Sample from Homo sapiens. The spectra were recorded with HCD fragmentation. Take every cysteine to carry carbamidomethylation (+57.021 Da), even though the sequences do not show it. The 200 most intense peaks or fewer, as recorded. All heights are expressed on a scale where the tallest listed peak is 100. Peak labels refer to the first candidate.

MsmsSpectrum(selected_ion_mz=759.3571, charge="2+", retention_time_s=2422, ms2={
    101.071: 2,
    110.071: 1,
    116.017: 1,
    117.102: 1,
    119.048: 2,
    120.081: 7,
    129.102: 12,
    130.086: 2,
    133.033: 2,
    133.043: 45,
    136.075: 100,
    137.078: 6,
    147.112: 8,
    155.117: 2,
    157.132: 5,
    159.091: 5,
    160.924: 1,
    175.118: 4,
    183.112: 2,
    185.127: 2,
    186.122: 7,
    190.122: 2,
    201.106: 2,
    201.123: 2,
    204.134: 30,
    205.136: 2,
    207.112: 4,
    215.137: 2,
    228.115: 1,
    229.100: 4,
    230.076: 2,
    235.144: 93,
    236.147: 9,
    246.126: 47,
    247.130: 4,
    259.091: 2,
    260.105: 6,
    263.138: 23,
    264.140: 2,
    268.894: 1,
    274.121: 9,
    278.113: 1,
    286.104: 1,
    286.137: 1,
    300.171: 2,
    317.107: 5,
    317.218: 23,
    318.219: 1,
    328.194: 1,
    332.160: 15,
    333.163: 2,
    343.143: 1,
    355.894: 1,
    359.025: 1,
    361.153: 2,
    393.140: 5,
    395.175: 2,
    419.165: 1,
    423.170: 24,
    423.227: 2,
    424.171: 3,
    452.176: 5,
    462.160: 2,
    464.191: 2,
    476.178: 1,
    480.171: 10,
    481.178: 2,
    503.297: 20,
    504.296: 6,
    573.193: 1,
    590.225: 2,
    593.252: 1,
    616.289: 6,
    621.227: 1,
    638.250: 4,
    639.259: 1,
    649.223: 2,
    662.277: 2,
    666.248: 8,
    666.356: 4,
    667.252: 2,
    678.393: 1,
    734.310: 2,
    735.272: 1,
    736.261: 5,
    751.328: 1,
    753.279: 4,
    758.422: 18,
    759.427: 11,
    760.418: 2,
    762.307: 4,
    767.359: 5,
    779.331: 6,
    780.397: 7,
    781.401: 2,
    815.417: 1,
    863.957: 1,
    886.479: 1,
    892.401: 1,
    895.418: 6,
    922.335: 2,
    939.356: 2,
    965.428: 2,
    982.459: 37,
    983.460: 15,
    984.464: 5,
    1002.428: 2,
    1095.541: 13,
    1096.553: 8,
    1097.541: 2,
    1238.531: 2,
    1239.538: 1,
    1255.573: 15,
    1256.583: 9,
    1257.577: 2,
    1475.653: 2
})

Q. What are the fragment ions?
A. 147.112 y1 +K | 204.134 y2 +G | 317.218 y3 +L | 503.297 y4 +W | 666.356 y5 +Y | 780.397 y6 +N | 982.459 y8 +SD | 1095.541 y9 +I | 1255.573 y10 +C | 263.138 b2 +YV | 423.170 b3 +C | 129.102 y1-H2O | 130.086 y1-NH3 | 186.122 y2-H2O | 965.428 y8-NH3 | 235.144 a2 | 395.175 a3 | 183.112 IS-H2O internal | 201.123 IS internal | 230.076 DN internal | 246.126 CI-CO internal | 260.105 VC internal | 274.121 CI internal | 278.113 NY internal | 300.171 WL internal | 317.107 SDN internal | 343.143 CIS-H2O internal | 361.153 CIS internal | 393.140 DNY internal | 464.191 NYW internal | 476.178 CISD internal | 480.171 SDNY internal | 133.043 Imm-C(cam) | 136.075 Imm-Y | 159.091 Imm-W | 137.078 Imm-Y 13C | 205.136 y2 13C | 236.147 a2 13C | 247.130 CI-CO internal 13C | 264.140 b2 13C | 318.219 y3 13C | 424.171 b3 13C | 481.178 SDNY internal 13C | 504.296 y4 13C | 781.401 y6 13C | 983.460 y8 13C | 984.464 y8 13C2 | 1096.553 y9 13C | 1256.583 y10 13C | 1257.577 y10 13C2

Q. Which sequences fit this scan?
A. YVCISDNYWLGK, almost certain

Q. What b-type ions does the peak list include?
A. b2 and b3.